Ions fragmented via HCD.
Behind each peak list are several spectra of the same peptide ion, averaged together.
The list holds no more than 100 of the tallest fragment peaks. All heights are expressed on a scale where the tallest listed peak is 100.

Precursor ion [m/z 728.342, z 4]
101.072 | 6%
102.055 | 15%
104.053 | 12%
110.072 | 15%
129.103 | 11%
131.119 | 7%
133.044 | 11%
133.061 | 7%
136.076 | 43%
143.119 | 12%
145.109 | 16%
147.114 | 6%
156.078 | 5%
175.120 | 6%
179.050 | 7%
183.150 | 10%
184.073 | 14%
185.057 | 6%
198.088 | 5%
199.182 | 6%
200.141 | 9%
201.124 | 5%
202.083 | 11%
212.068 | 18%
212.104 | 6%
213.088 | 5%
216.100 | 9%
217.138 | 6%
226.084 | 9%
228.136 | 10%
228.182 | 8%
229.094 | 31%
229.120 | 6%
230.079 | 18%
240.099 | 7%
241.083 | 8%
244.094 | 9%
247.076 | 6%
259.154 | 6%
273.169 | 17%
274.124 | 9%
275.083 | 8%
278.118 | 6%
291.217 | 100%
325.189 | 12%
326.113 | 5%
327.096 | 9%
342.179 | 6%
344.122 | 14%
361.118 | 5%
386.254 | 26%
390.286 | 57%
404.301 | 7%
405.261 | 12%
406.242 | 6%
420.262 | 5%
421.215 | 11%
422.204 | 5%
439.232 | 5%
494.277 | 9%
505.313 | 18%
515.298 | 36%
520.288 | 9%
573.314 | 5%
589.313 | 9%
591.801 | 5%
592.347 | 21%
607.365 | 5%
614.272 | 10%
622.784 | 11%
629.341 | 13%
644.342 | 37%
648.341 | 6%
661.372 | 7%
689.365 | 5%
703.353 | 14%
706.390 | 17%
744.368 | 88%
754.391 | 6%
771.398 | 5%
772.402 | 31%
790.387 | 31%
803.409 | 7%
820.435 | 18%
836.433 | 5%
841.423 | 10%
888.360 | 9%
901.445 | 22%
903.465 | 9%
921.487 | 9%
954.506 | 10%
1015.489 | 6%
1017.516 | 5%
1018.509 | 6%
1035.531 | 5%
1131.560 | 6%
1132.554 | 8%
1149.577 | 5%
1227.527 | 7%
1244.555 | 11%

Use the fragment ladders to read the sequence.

Precursor record: m/z 728.342 | charge 4+ | neutral mass 2909.339 Da.

Take water plus a proton (19.018) as the start and read the y series from the C-terminus:
y1 291.217: +272.199 = K(+144.10)
y2 390.286: +99.069 = V
y3 505.313: +115.027 = D
y4 592.347: +87.034 = S
y5 706.390: +114.043 = N
y6 820.435: +114.045 = N
y7 921.487: +101.052 = T
y8 1035.531: +114.044 = N
y9 1149.577: +114.046 = N
Mass difference, last y ion to MH+: 1760.77 = a gap that this step does not resolve

From a start of one proton (1.007), the b ions read from the N-terminal end:
b1 273.169: +272.162 = Q with the terminal +144.10
b2 386.254: +113.085 = L/I
b3 515.298: +129.044 = E
b4 644.342: +129.044 = E
b5 772.402: +128.060 = Q
b6 901.445: +129.043 = E
b7 1015.489: +114.044 = N
b9 1244.555: +229.066 = a gap that fits D + N (order open)

The complement of y 1149.577 lies 517.22 from b 1244.555: a gap that this step does not resolve

Reading, N- to C-terminus: [+144.1021]-QLEEQEN(229.066 Da)(517.22 Da)NNTNNSDVK[+144.1021] (unresolved stretches are given as masses). L stands for leucine or isoleucine, which have the same mass.

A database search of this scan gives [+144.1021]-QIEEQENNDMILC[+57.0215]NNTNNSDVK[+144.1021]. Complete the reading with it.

The gap of 229.066 is ND, calculated 229.070.
The gap of 517.22 is MILC[+57.0215], calculated 517.239.
Total: 2909.337 Da calculated, 2909.339 Da from the precursor.

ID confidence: 0.99
What each peak is: immonium Q 101.07, immonium E 102.06, immonium M 104.05, immonium C(cam) 133.04, whole tag 145.11, internal-NS-H2O 184.07, internal-NT-H2O 198.09, internal-NS 202.08, internal-NT 216.10, internal-EN-H2O 226.08, internal-NN 229.09, internal-ND 230.08, internal-EN 244.09, internal-DM 247.08, b1 273.17, internal-LC[+57.0215] 274.12, internal-C[+57.0215]N 275.08, y1 291.22, internal-NND 344.12, internal-NDM 361.12, b2 386.25, y2 390.29, y3 505.31, b3 515.30, y4 592.35, b4 644.34, y5-NH3 689.37, y5 706.39, b5-H2O 754.39, b5 772.40, y6-NH3 803.41, y6 820.44, b6 901.45, y7-H2O 903.47, y7 921.49, b7 1015.49, y8-H2O 1017.52, y8-NH3 1018.51, y8 1035.53, y9-H2O 1131.56, y9-H2O 13C 1132.55, y9 1149.58, b9-NH3 1227.53, b9 1244.56